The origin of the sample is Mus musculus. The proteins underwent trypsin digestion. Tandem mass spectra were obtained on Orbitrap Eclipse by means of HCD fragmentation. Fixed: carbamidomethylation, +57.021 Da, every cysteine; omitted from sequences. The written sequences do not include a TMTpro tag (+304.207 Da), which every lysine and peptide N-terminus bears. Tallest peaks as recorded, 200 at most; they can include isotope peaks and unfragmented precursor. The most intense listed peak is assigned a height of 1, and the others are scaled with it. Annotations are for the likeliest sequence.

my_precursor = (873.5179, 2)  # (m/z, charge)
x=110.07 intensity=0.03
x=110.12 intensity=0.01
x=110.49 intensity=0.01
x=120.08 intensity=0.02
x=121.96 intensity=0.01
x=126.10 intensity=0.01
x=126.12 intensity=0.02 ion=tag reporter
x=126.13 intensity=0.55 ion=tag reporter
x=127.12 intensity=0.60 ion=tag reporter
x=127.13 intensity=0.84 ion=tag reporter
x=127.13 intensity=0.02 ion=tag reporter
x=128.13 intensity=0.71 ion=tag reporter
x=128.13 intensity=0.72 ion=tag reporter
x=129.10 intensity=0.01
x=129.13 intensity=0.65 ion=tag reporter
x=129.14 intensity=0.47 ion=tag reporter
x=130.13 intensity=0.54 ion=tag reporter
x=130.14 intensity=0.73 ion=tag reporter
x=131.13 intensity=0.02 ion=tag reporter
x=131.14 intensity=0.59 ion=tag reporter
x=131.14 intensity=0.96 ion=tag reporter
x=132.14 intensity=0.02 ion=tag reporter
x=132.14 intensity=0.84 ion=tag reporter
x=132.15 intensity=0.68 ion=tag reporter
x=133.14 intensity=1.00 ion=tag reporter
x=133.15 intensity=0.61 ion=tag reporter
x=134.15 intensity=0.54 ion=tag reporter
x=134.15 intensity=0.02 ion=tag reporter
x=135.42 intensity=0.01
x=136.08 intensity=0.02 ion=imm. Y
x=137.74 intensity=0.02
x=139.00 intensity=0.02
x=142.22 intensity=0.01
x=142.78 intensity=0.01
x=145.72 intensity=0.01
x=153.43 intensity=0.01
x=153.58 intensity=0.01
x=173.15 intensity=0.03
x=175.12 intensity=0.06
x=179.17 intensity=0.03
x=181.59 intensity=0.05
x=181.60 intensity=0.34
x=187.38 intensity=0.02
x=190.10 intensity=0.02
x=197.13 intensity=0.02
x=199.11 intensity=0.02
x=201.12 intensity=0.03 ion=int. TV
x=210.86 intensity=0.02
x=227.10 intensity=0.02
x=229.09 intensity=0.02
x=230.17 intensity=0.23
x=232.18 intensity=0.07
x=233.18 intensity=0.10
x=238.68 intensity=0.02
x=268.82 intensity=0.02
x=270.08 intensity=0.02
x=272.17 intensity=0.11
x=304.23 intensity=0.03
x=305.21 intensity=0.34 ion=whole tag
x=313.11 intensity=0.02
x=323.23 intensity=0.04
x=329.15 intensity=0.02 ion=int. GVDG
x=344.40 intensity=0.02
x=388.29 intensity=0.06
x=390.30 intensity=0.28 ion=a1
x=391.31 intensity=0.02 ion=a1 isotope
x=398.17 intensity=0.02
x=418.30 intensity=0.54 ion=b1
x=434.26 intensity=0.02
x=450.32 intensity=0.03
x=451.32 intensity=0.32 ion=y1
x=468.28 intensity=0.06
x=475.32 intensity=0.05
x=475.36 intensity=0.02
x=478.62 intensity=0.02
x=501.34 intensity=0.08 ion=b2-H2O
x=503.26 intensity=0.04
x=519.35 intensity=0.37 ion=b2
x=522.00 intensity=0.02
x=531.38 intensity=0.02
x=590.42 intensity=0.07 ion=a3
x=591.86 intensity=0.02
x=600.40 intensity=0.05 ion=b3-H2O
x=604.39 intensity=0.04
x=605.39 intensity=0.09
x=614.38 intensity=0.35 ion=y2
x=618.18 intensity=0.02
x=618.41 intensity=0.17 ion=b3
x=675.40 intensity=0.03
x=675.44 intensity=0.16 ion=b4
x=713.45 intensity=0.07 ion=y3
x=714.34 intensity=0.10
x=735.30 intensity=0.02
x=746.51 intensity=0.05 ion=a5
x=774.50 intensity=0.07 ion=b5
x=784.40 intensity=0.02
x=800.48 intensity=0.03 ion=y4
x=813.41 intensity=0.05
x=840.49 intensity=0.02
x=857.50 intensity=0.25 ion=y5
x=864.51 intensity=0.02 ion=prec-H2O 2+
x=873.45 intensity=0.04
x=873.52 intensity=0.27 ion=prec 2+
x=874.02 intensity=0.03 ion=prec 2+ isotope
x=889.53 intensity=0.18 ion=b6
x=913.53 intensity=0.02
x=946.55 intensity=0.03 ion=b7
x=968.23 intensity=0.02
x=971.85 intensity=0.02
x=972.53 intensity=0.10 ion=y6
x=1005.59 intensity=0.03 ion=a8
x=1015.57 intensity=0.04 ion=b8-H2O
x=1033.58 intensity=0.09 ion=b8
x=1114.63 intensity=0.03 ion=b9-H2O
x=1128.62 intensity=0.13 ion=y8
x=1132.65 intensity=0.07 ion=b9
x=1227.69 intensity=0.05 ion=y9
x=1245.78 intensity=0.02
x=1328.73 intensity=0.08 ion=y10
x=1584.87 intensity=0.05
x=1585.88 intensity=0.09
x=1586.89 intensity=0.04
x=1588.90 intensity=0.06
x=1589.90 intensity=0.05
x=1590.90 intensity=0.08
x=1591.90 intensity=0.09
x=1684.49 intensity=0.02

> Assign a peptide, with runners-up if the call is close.
ITVGVDGSVYK - 99%

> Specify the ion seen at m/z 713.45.
What appears at m/z 713.45 is y3, namely the last 3 residues (VYK), charge 1+.

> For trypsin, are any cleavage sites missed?
Zero.